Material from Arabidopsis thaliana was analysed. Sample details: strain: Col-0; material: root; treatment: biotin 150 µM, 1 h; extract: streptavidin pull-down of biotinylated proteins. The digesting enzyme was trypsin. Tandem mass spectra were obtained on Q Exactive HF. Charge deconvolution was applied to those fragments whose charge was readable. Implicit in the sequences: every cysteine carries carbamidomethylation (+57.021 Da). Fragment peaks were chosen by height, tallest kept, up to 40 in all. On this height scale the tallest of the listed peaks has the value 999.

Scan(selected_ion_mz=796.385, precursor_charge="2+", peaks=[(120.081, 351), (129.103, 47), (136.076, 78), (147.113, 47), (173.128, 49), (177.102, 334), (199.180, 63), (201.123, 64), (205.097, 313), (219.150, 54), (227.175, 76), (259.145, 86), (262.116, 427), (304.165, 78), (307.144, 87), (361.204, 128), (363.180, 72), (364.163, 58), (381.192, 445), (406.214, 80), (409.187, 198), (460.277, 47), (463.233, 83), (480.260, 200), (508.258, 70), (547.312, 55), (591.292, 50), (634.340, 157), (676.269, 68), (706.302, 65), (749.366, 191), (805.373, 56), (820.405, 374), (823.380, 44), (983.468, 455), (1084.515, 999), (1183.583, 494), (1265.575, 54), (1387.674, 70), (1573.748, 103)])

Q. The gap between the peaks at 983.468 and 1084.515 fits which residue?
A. Between the peaks lies a gap of 101.047, matching threonine (T), for which the residue mass is 101.048.

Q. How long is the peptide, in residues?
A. 15 residues in total.

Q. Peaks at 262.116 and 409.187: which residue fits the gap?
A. The interval measures 147.071 and matches phenylalanine (F), residue mass 147.068.

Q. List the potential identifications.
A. GFGFVTYADSSVVDK
Est. probability: 0.99

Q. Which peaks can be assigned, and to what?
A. immonium F (120.08), y1-H2O (129.10), immonium Y (136.08), y1 (147.11), internal VT-CO (173.13), a2 (177.10), internal VT (201.12), b2 (205.10), b3 (262.12), internal GFV (304.17), y3 (361.20), a4 (381.19), b4 (409.19), y4 (460.28), a5 (480.26), b5 (508.26), y5 (547.31), b6-H2O (591.29), y6 (634.34), y7 (749.37), y8 (820.41), y9 (983.47), y10 (1084.52), y11 (1183.58), y13 (1387.67)

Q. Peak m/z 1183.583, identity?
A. Ion: y11. m/z: 1183.583. Corresponds to the last 11 residues (VTYADSSVVDK), charge 1+.

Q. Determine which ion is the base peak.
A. The peak at m/z 1084.515 belongs to y10, i.e. the last 10 residues (TYADSSVVDK), charge 1+.

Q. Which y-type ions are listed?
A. y1, y3, y4, y5, y6, y7, y8, y9, y10, y11 and y13.

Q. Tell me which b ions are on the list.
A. b2, b3, b4 and b5.